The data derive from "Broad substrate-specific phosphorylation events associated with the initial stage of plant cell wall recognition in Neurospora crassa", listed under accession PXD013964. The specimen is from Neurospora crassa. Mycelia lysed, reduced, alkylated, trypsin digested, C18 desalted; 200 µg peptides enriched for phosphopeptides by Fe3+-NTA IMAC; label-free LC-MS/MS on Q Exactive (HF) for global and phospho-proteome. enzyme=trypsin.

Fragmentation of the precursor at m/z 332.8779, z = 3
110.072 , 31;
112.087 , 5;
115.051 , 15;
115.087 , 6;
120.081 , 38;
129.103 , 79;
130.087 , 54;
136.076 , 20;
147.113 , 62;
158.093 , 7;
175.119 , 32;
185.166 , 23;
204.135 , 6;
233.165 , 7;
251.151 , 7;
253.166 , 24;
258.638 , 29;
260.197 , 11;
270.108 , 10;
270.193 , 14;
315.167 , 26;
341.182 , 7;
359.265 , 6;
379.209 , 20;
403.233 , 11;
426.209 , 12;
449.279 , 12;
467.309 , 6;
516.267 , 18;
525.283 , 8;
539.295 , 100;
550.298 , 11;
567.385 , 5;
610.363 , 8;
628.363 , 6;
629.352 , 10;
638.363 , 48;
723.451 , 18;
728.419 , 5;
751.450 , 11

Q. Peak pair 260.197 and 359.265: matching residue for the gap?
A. The separation is 99.068, consistent with valine (V) at residue mass 99.068.

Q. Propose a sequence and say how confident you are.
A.
  VLRPGDVLK - 99%

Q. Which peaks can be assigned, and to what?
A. 112.087 immonium R-NH3 | 129.103 y1-H2O | 130.087 y1-NH3 | 147.113 y1 | 185.166 a2 | 253.166 b5-H2O(2+) | 260.197 y2 | 270.108 internal-PGD | 359.265 y3 | 426.209 internal-RPGD | 449.279 y8(2+) | 610.363 a6 | 628.363 y6 | 638.363 b6

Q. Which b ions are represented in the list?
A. b6.

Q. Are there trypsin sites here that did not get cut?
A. Missed sites: 0.

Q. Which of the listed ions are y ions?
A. y1, y2, y3, y6 and y8.